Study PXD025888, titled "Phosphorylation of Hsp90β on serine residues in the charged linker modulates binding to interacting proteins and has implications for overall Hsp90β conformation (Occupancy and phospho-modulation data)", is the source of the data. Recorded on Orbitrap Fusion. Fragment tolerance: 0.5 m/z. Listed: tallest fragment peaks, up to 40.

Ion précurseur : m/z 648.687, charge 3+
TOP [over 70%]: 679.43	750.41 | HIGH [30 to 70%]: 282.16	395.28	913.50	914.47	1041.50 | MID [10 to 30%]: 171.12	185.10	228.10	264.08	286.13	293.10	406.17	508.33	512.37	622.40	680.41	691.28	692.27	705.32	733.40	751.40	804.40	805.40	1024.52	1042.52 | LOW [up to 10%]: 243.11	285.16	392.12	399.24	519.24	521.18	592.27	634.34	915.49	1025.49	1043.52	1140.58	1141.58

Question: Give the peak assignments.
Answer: 679.43 y6; 750.41 y7; 913.50 y8; 282.16 y2; 1041.50 y9; 914.47 y8 isotope; 395.28 y3; 286.13 b3; 804.40 b7; 680.41 y6 isotope; 1042.52 y9 isotope; 264.08 y2-H2O; 751.40 y7 isotope; 691.28 b6; 185.10 y1; 508.33 y4; 1024.52 y9-NH3; 622.40 y5; 805.40 b7 isotope; 733.40 y7-NH3; 171.12 b2; 692.27 b6 isotope; 1140.58 y10; 399.24 b4; 1141.58 y10 isotope; 521.18 y9 2+; 1025.49 y9-NH3 isotope

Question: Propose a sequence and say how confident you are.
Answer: VADLYELVQYAGNIIPR(+10)
Est. probability: 99%

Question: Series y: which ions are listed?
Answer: y1, y2, y3, y4, y5, y6, y7, y8, y9 and y10.

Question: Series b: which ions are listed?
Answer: b2, b3, b4, b6 and b7.

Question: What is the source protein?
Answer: Vacuolar protein sorting-associated protein 35 (VPS35, Q96QK1), residues 91 to 107.